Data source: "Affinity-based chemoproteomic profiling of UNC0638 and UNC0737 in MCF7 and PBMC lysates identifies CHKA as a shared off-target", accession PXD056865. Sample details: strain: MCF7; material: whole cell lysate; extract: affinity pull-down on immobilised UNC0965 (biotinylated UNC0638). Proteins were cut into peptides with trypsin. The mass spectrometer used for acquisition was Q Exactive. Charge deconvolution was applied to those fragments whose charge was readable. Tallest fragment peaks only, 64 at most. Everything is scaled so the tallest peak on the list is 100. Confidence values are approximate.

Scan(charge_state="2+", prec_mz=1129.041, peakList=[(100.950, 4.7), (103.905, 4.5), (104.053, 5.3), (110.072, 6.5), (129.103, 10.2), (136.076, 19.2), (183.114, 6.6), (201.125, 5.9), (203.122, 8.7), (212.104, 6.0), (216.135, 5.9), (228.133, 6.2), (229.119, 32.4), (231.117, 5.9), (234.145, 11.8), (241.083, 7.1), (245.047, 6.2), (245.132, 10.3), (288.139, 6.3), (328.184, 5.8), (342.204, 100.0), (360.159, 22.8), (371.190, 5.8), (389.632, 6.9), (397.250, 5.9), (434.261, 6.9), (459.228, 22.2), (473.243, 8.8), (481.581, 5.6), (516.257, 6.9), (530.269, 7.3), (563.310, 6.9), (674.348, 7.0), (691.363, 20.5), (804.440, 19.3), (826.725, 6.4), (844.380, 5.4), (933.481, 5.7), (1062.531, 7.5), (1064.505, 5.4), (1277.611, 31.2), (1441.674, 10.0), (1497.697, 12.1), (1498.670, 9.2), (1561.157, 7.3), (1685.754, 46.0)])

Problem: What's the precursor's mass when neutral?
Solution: 2256.067 Da, the result of (m/z minus 1.00728) times 2.

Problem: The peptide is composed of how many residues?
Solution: 20 residues.

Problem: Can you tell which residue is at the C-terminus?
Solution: K = lysine.

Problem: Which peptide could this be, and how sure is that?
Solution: IDIMVGMGYSQEEIQESLSK, near certain, 99%

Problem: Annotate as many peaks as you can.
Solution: 234.145 is y(2) | 434.261 is y(4) | 563.310 is y(5) | 691.363 is y(6) | 804.440 is y(7) | 933.481 is y(8) | 1062.531 is y(9) | 1277.611 is y(11) | 1497.697 is y(13) | 1685.754 is y(15) | 229.119 is b(2) | 342.204 is b(3) | 473.243 is b(4) | 129.103 is y(1)-H2O | 216.135 is y(2)-H2O | 674.348 is y(6)-NH3 | 201.125 is a(2) | 203.122 is internal-MV-CO | 231.117 is internal-MV | 245.132 is internal-IM | 288.139 is internal-MVG | 360.159 is internal-DIM | 459.228 is internal-DIMV | 104.053 is immonium M | 136.076 is immonium Y

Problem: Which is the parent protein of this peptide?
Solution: MAP/microtubule affinity-regulating kinase 3 (MARK3, P27448), residues 332 to 351.